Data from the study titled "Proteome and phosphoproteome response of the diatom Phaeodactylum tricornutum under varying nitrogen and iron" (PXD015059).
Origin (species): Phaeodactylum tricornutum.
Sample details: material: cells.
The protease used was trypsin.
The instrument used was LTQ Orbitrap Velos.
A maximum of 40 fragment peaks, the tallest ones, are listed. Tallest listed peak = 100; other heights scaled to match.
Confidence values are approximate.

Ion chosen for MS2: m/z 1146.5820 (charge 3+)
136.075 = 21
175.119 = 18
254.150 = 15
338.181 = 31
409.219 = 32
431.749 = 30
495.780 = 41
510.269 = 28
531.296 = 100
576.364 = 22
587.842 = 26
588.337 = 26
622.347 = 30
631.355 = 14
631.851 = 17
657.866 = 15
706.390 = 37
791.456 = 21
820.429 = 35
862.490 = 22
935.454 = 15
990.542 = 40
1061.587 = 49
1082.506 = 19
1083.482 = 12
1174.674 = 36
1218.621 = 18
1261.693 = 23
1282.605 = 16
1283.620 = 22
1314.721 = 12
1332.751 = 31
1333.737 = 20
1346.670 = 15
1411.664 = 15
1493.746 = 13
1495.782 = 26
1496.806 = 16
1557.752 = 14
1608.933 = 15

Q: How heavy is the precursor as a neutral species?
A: M = (m/z − 1.00728) × 3 = 3436.724 Da.

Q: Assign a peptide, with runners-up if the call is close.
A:
#1 (+304.21)-TGLSQAQALSAYLGGSAFQTVM(+15.99)DNPVTAYR 99%

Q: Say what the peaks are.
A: 136.075 (imm Y), 175.119 (y1), 338.181 (y2), 409.219 (y3), 510.269 (y4), 576.364 (b3), 706.390 (y6), 791.456 (b5), 820.429 (y7), 862.490 (b6), 935.454 (y8), 990.542 (b7), 1061.587 (b8), 1082.506 (y9), 1174.674 (b9), 1261.693 (b10), 1282.605 (y11), 1314.721 (b11-H2O), 1332.751 (b11), 1346.670 (y12-CH4SO), 1495.782 (b12), 1557.752 (y13)